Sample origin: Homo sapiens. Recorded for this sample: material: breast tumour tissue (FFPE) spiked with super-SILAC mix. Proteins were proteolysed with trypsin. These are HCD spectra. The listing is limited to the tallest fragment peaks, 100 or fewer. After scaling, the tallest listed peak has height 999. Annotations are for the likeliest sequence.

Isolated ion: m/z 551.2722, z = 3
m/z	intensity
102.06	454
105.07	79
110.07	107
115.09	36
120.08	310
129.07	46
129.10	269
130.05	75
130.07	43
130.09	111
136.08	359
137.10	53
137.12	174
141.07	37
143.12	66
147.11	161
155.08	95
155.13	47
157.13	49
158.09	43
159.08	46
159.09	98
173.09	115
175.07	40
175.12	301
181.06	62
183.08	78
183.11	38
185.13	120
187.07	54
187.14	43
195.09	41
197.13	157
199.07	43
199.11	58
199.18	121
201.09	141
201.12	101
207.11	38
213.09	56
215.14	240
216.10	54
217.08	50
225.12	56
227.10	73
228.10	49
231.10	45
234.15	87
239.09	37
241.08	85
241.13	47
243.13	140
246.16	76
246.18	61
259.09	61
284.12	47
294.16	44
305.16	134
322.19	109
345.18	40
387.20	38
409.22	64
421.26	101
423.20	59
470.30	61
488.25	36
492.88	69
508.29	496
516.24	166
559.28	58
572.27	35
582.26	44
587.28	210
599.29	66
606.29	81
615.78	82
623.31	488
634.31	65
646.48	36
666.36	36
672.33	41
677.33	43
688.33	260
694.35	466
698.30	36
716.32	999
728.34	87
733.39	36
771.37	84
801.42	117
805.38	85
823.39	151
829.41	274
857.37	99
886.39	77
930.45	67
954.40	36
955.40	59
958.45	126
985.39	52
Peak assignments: y1 175.12, y2 322.19, y3 421.26, y4 508.29, y5 623.31, y6 694.35, y7 823.39, b3 387.20, b4 516.24, b5 587.28, b6 716.32, b7 829.41, b8 958.45, y1-NH3 158.09, y2-NH3 305.16, y5-NH3 606.29, y6-NH3 677.33, y7-H2O 805.38, b2-NH3 241.13, b6-H2O 698.30, a5 559.28, a6 688.33, a7 801.42, a8 930.45, internal AN(+0.98)-CO 159.08, internal EA-CO 173.09, internal EA-H2O 183.08, internal AN(+0.98) 187.07, internal EA 201.09, internal EL-CO 215.14, internal EL-H2O 225.12, internal EE-CO 231.10, internal EE-H2O 241.08, internal EL 243.13, internal EE 259.09, Imm-E 102.06, Imm-F 120.08
Proposed peptide: TREEAELEAN(+0.98)SVFR
Probability: 99%
PTMs: deamidation on N10 | Calculated monoisotopic mass: 1650.7849 Da | Mass error: +6.0 ppm | Matched intensity: 59% | Source protein: UMP-CMP kinase 2, mitochondrial (CMPK2, Q5EBM0) | Species: Homo sapiens | Observed mass: 1650.795 Da | Residues whose order the peaks leave open: T1-E3